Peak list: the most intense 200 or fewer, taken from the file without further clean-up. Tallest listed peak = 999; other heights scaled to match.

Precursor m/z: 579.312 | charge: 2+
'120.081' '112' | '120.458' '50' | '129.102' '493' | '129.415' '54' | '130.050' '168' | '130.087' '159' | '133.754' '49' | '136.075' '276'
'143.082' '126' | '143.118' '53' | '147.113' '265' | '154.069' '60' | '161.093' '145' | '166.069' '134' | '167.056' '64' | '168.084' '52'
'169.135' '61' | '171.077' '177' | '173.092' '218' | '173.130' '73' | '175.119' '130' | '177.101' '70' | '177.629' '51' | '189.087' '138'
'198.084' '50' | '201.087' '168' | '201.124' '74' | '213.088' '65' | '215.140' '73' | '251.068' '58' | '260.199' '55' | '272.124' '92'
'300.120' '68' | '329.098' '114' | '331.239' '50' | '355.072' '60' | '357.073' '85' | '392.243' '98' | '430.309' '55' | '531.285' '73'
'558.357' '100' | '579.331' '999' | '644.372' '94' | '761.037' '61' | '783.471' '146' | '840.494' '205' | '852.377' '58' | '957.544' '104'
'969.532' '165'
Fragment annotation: {"129.102": "y1-H2O", "130.087": "y1-NH3", "147.113": "y1", "161.093": "a2", "171.077": "b2-H2O", "189.087": "b2", "260.199": "y2", "300.120": "b3-H2O", "331.239": "y3", "392.243": "y8^2", "430.309": "y4", "558.357": "y6", "783.471": "y8", "840.494": "y9", "969.532": "y10"}
ID: STEGPQGAVAIK
Confidence in the match: very high, 99%
Explained intensity: 37%
Backbone bonds with an ion: 8 of 11
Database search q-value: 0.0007
Species: Homo sapiens
Precursor neutral mass: 1156.609 Da

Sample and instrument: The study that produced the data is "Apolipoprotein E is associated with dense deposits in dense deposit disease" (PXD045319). The sample was obtained from Homo sapiens. The study compares the glomerular proteome of two forms of C3 glomerulopathy, dense deposit disease and C3 glomerulonephritis, to explain why deposits appear dense only in dense deposit disease. Glomeruli were laser-microdissected from kidney biopsies of patient cases and controls and analysed by label-free LC-MS/MS. Conditions of this sample: material: laser-microdissected glomeruli (FFPE kidney biopsy). The protein sample was treated with trypsin for digestion.